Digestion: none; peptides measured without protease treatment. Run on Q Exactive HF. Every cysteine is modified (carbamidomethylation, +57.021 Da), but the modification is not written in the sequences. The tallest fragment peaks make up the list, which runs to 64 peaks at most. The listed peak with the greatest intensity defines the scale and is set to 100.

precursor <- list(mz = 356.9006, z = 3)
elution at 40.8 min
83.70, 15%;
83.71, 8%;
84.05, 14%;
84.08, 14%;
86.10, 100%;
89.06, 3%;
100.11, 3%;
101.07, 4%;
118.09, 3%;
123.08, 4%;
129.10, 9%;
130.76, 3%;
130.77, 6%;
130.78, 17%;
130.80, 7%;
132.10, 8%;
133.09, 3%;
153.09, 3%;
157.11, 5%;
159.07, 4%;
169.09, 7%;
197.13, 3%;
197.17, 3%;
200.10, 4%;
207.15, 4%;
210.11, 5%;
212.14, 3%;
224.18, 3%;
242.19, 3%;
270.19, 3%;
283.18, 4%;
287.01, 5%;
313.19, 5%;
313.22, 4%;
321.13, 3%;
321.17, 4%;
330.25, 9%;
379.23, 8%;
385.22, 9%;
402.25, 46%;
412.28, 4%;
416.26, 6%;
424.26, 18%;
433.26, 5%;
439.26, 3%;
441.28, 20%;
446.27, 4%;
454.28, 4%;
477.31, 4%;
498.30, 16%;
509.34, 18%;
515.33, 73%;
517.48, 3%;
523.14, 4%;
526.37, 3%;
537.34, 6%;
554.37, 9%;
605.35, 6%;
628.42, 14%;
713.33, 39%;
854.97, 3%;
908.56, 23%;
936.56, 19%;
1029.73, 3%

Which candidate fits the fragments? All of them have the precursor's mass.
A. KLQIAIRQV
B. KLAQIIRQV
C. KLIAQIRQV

B fits best. Matching b and y ions: 6 for A, 9 for B and 6 for C.

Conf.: 0.99
What each peak is:
84.05	immonium Q-NH3
84.08	immonium K-NH3
86.10	immonium L/I
101.07	immonium Q
118.09	y1+
200.10	int(AQ)
212.14	b4-H2O++
224.18	b2-H2O+
242.19	b2+
270.19	int(IR)
313.19	int(LAQ)
313.22	b3+
385.22	y3-NH3+
402.25	y3+
412.28	b7++
424.26	b4-NH3+
441.28	b4+
498.30	y4-NH3+
515.33	y4+
526.37	a5+
537.34	b5-NH3+
554.37	b5+
628.42	y5+